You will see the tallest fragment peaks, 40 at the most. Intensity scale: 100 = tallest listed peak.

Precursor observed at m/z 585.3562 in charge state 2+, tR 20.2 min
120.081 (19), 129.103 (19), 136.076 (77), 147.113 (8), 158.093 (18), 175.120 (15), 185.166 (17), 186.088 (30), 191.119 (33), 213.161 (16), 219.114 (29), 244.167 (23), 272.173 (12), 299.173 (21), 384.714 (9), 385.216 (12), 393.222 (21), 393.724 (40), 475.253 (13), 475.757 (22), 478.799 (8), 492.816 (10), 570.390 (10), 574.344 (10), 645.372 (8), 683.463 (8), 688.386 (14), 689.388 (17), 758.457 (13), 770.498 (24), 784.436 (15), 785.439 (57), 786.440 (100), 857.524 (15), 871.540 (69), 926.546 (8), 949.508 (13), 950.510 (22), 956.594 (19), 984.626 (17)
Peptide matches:
  NAITSIGRIPK, near certain
Matched intensity: 28%
Cleavages seen: 6 of 10
Protein match: 5-amino-6-(D-ribitylamino)uracil--L-tyrosine 4-hydroxyphenyl transferase 2 (cofH2, Q6M160)
Residues: 338-348
Precursor neutral mass: 1168.698 Da
Annotated peaks: {"y8": 871.540, "b2": 186.088, "y7": 770.498, "y2": 244.167, "b3": 299.173, "y1-H2O": 129.103, "a2": 158.093, "y9": 984.626, "y9²⁺": 492.816, "y6": 683.463, "y1": 147.113, "b9": 926.546}

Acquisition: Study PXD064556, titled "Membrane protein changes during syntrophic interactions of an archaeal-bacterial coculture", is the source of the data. Species listed for the study: Nitratidesulfovibrio vulgaris str. Hildenborough and Methanococcus maripaludis S2. Sample conditions: material: whole cells; medium: CCMA medium, anaerobic, 37 °C; time: stationary phase. The peptides come from proteins digested with trypsin. Mass spectrometer Orbitrap Exploris 480, fragmentation HCD.